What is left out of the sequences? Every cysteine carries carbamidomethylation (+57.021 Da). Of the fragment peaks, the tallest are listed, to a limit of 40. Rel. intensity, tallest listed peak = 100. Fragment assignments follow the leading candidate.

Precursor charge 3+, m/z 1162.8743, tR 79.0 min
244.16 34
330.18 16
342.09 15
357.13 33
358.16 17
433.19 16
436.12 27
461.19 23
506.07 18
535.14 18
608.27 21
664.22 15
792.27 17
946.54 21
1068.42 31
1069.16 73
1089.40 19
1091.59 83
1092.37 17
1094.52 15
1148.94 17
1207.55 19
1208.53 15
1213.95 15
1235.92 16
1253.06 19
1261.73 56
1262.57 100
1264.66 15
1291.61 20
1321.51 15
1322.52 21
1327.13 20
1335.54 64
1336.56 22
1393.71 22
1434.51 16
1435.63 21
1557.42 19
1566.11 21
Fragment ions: none made
Shortlist: unknown
Precursor neutral mass: 3485.601 Da

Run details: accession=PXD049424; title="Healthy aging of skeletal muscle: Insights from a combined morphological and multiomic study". The biological source of the sample is Homo sapiens. The sample: material: skeletal muscle biopsy; clinical group: healthy (no neuromuscular disorder); extract: whole tissue protein lysate, tryptic digest. The protease here was trypsin. How were the spectra acquired? On Orbitrap Fusion Lumos, using HCD. Low-resolution MS/MS; allow 0.5 m/z on fragment masses.